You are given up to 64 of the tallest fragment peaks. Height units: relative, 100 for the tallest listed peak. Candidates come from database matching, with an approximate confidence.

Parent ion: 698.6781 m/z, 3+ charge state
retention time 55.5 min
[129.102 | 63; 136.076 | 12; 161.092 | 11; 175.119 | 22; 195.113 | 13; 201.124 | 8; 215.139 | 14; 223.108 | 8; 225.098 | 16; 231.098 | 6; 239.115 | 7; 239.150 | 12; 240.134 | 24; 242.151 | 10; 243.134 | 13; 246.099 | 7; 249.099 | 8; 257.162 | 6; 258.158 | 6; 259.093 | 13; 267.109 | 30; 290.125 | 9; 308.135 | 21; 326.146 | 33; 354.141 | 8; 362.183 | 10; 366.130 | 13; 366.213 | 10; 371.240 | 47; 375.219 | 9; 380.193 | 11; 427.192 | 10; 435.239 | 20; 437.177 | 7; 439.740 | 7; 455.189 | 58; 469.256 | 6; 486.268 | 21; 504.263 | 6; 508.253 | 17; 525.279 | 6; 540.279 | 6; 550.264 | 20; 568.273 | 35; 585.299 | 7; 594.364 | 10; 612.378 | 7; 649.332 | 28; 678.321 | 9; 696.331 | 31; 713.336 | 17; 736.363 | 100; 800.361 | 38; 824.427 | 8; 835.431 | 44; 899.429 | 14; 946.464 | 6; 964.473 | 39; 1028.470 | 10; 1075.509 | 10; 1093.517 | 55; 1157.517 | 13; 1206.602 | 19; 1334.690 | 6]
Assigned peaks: y1 +R = 175.119, y3 +IM(ox) = 435.239, y4 +D = 550.264, y5 +Y = 713.336, y6 +S = 800.361, y7 +V = 899.429, y8 +E = 1028.470, y9 +E = 1157.517, b3 +TSH = 326.146, b4 +E = 455.189, b5 +I = 568.273, b6 +Q = 696.331, b7 +K = 824.427, b8^2 +I = 469.256, y2-CH4SO = 258.158, y3-CH4SO = 371.240, y4-CH4SO = 486.268, y5-CH4SO = 649.332, y6-CH4SO = 736.363, y7-CH4SO = 835.431, y8-CH4SO = 964.473, y9-CH4SO = 1093.517, y10-CH4SO = 1206.602, y11-CH4SO = 1334.690, b3-H2O = 308.135, b4-H2O = 437.177, b6-H2O = 678.321, a2 = 161.092, a4 = 427.192, a5 = 540.279, int(SHE) = 354.141, int(HEI-H2O) = 362.183, int(SYD) = 366.130, int(HEI) = 380.193, int(HEIQ) = 508.253, Imm-Y = 136.076
Plausible peptides:
#1 TSHEIQKIEEVSYDIM(ox)R	high, 99%
Share of listed intensity explained: 71%
Bond coverage: 13 of 16
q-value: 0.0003
Organism: Treponema denticola
Order not shown by the fragments: T1-H3, I15-M16

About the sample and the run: The sample material stems from Treponema denticola ATCC 35405. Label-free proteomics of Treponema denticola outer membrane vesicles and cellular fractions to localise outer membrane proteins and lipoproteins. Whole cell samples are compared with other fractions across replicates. Experimental condition: strain: ATCC 35405. Digestion was done with trypsin. Recorded with HCD fragmentation (instrument: Q Exactive).